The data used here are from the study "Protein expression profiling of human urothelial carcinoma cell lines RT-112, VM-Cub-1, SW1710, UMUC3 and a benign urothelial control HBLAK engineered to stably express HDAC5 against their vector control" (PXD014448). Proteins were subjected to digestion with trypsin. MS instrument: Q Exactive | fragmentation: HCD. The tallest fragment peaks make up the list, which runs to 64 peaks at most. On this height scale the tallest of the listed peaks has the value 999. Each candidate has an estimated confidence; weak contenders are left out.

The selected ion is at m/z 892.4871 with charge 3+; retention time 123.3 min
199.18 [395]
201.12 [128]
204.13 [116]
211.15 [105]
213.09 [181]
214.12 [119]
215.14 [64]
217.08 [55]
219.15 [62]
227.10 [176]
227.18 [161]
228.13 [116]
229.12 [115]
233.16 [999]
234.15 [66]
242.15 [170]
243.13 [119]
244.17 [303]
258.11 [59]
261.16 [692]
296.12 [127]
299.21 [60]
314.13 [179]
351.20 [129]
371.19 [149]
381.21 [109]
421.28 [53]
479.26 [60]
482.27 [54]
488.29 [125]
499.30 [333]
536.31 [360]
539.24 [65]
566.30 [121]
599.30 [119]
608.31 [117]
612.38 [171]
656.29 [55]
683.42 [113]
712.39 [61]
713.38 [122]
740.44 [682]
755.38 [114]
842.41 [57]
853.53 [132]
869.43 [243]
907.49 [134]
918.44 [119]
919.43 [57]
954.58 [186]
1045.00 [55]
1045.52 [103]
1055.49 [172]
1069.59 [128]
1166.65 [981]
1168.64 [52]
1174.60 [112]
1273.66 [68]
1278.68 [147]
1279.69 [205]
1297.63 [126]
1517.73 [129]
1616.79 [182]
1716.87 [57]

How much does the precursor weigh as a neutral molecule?
First m/z − 1.00728, then × 3: 2674.439 Da.

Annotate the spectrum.
a2+ 215.14
internal LGG 228.13
internal LGA 242.15
b2+ 243.13
internal PDT-H2O 296.12
internal PDT 314.13
b3+ 371.19
y4-NH3+ 482.27
y4+ 499.30
b5+ 599.30
y5+ 612.38
y6+ 683.42
b6+ 712.39
y7+ 740.44
y8+ 853.53
y9+ 954.58
b10+ 1055.49
y11+ 1166.65
b12+ 1297.63

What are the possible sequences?
LEQLDLGGNDLEVLPDTLGALPNLR 0.90

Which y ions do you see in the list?
y4, y5, y6, y7, y8, y9 and y11.

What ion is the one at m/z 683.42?
You are looking at y6+ at m/z 683.42, which corresponds to the last 6 residues (ALPNLR), charge 1+.

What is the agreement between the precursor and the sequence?
The m/z should be 892.4799 in theory, so the error is +8.1 ppm.

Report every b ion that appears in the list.
b2, b3, b5, b6, b10 and b12.